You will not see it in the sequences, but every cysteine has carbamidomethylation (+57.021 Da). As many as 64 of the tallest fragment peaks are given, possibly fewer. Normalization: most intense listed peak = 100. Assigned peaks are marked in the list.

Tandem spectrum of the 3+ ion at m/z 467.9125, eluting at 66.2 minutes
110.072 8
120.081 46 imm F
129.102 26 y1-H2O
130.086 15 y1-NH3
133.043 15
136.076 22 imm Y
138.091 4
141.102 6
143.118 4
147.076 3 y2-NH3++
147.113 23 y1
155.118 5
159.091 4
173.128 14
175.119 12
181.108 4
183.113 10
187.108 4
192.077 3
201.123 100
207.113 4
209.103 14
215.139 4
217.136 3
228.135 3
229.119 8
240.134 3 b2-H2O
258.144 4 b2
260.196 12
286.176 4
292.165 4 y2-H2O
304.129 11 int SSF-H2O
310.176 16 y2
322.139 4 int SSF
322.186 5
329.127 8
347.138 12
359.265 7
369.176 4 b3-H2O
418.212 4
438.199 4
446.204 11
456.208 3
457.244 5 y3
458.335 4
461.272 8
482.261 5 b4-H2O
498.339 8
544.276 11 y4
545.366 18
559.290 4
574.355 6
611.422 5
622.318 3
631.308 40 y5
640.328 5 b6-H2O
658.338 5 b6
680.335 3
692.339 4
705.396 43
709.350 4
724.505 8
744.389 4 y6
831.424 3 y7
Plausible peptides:
* EKELASISSFYK 99%
Mods: none
Error: -2.2 ppm
Matched intensity: 38%
Backbone bonds with an ion: 8 of 11
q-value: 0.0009
Protein: Coiled-coil-helix-coiled-coil-helix domain containing 6b (A0A8C4DQD6)
Location: 139-150
Precursor neutral mass: 1400.716 Da
Probably co-isolated: DLCSVVIK (2+, m/z 467.26): b2 229.119, y2 260.196, y3 359.265, y4 458.335, y5 545.366, y6 705.396

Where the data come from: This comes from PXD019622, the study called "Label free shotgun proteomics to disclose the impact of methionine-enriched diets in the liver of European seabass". Biological source: Dicentrarchus labrax. Digestion of the proteins employed trypsin. The data come from Q Exactive.